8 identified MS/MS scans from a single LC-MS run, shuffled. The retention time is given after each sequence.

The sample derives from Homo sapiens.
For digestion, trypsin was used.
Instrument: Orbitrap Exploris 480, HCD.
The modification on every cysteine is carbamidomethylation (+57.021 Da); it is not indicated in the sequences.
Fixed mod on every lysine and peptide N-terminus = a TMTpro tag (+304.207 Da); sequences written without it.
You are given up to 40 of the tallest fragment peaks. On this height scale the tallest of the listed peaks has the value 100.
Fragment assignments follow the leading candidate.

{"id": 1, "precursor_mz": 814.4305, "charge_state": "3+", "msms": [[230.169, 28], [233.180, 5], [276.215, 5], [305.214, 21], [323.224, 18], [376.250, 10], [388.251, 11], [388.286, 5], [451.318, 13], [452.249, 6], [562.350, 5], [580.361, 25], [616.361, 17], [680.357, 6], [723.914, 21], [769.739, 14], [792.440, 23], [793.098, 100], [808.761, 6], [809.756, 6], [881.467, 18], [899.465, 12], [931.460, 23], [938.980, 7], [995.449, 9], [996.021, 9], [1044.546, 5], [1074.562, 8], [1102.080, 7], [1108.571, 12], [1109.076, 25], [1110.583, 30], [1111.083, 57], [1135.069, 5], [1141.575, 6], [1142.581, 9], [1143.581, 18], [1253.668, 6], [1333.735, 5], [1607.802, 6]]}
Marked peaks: whole tag (305.21), y1 (451.32), b1 (452.25), y2-H2O (562.35), y2 (580.36), b3-CH4SO (616.36), b3 (680.36), y10++ (723.91), y4 (792.44), p-CH4SO+++ (793.10), p-NH3+++ (808.76), y13++ (881.47), b14++ (931.46), y14++ (938.98), b7-CH4SO (1044.55), y9 (1333.74)
Peptide call: M(+15.99)LDAEDIVNTARPDEK (prob. 0.99)
Elution time: 71.3 minutes

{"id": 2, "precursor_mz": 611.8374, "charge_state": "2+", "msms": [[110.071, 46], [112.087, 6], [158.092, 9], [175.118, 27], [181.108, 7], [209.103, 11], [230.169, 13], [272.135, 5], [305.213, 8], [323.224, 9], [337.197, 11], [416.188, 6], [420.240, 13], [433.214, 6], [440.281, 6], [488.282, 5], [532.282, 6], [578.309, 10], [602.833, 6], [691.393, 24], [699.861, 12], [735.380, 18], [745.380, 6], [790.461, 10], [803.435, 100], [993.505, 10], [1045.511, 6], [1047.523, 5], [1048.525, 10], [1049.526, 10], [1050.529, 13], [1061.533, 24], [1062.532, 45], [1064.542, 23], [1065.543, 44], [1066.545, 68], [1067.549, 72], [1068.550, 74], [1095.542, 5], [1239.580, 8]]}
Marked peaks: immonium R-NH3 (112.09), y1-NH3 (158.09), y1 (175.12), y3-NH3 (272.14), whole tag (305.21), y5-NH3 (416.19), b1 (420.24), y5 (433.21), y6 (532.28), b3 (578.31), p-H2O++ (602.83), b4 (691.39), b5 (790.46), y9 (803.44)
Peptide call: DGTLVSGGGR (prob. 0.99)
Elution time: 34.2 minutes

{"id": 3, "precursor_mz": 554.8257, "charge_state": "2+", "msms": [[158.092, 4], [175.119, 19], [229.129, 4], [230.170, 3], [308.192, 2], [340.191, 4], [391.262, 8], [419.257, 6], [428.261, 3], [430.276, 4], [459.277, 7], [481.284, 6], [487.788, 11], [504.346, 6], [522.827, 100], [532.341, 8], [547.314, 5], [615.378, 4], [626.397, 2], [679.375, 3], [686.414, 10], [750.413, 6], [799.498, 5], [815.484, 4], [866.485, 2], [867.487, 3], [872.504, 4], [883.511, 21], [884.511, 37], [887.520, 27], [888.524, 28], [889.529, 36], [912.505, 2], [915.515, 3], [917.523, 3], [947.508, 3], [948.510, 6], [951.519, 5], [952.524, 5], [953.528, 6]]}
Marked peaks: y1-NH3 (158.09), y1 (175.12), y2-NH3 (229.13), a1 (391.26), b1 (419.26), y4 (430.28), a2 (504.35), p-CH4SO++ (522.83), b2 (532.34), b3-CH4SO (615.38), y6-CH4SO (626.40), b3 (679.38), b4-CH4SO (686.41), b4 (750.41), b5-CH4SO (799.50)
Peptide call: NLM(+15.99)ALAR (prob. 0.99)
Elution time: 51.8 minutes

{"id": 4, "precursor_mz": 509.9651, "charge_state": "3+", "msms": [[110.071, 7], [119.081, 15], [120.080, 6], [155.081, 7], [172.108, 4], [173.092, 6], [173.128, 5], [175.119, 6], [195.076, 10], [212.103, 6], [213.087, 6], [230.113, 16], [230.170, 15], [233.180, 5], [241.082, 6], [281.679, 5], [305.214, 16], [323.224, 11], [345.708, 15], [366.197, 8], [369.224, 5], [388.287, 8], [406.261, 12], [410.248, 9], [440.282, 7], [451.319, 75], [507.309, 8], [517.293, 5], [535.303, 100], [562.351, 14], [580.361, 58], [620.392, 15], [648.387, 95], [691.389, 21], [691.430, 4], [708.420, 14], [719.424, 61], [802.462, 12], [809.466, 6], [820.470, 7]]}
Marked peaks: int(AT-H2O) (155.08), int(AT) (173.09), int(TQ-H2O) (212.10), int(TQ) (230.11), y2-H2O++ (281.68), whole tag (305.21), y3-H2O++ (345.71), b1 (406.26), y1 (451.32), a2 (507.31), b2-H2O (517.29), b2 (535.30), y2-H2O (562.35), y2 (580.36), a3 (620.39), b3 (648.39), y3-NH3 (691.39), a4 (691.43), y3 (708.42), b4 (719.42), b5-H2O (802.46), y4 (809.47), b5 (820.47)
Peptide call: TELATQEK (prob. 0.99)
Elution time: 47.0 minutes

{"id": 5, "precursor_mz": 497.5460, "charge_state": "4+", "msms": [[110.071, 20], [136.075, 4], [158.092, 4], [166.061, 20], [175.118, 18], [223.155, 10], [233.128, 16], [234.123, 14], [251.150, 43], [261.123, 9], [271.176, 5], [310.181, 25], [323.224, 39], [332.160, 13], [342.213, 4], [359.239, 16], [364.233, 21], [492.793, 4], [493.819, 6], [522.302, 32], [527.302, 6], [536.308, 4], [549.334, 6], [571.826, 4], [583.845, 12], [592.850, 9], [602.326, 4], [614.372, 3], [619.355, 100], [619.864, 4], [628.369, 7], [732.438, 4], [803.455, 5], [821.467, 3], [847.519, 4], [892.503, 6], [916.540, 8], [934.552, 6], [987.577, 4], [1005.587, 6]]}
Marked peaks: immonium H (110.07), immonium Y (136.08), y1-NH3 (158.09), y1 (175.12), int(HL-CO) (223.16), int(PY-CO) (233.13), int(HL) (251.15), int(PY) (261.12), y2-NH3 (271.18), y5++ (310.18), int(PYA) (332.16), y3-NH3 (342.21), y3 (359.24), int(HLI) (364.23), y4 (522.30), b7++ (549.33), b8-H2O++ (583.85), b8++ (592.85), y5-NH3 (602.33), y5 (619.36), b9++ (628.37), y6 (732.44)
Peptide call: IHLISTQSAIPYALR (prob. 0.99)
Elution time: 67.7 minutes

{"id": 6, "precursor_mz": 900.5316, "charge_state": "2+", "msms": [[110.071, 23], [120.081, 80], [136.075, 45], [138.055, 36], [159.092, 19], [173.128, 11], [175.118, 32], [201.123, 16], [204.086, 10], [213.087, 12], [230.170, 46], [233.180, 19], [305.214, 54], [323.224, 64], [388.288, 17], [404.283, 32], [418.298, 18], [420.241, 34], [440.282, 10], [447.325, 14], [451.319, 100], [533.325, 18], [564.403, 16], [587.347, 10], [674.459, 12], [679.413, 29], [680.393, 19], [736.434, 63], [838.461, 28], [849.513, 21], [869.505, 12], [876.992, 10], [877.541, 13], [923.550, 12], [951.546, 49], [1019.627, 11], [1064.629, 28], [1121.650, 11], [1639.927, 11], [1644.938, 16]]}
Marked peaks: immonium F (120.08), whole tag (305.21), b1 (420.24), y1 (451.32), b2 (533.33), y3 (679.41), b3 (680.39), y4 (736.43), b5 (838.46), y5 (849.51), a6 (923.55), b6 (951.55), y7 (1019.63), b7 (1064.63), b8 (1121.65)
Peptide call: DIFTGLIGPMK (prob. 0.99)
Elution time: 101.4 minutes

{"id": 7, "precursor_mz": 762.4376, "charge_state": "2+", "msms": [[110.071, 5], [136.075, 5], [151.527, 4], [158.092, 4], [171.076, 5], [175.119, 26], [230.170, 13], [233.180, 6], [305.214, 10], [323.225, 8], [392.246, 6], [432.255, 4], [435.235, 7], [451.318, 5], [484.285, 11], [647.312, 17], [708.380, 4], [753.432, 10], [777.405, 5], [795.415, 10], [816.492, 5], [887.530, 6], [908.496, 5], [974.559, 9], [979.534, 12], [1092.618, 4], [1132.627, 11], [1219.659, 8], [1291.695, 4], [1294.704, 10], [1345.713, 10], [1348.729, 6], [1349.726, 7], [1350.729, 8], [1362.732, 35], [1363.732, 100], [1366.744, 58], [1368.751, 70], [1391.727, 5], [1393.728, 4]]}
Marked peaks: y1-NH3 (158.09), y1 (175.12), whole tag (305.21), b1 (392.25), y4 (432.26), b5 (708.38), p-H2O++ (753.43), b6-H2O (777.41), b6 (795.42), y8 (816.49), y9 (887.53), b7 (908.50), y10 (974.56), b8 (979.53), b9 (1092.62), y12 (1132.63)
Peptide call: SGTSASLAISGLR (prob. 0.99)
Elution time: 66.9 minutes

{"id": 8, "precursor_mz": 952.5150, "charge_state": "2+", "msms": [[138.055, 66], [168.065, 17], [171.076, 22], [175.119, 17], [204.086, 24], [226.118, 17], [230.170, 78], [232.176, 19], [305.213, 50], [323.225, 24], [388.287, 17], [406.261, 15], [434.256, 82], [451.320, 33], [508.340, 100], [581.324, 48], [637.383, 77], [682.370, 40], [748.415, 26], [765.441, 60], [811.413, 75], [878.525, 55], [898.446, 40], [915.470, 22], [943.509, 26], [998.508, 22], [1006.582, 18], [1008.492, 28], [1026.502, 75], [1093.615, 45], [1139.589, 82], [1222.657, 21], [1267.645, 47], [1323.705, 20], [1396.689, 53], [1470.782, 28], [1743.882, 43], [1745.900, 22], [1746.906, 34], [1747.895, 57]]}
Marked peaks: whole tag (305.21), a1 (406.26), b1 (434.26), y1 (451.32), y2 (508.34), b2 (581.32), y3 (637.38), b3 (682.37), y4-NH3 (748.42), y4 (765.44), b4 (811.41), y5 (878.53), b5 (898.45), p-H2O++ (943.51), a6 (998.51), y6 (1006.58), b6-H2O (1008.49), b6 (1026.50), y7 (1093.62), b7 (1139.59), y8 (1222.66), b8 (1267.65), y9 (1323.71), b9 (1396.69), y10 (1470.78)
Peptide call: EFTESQLQEGK (prob. 0.99)
Elution time: 62.9 minutes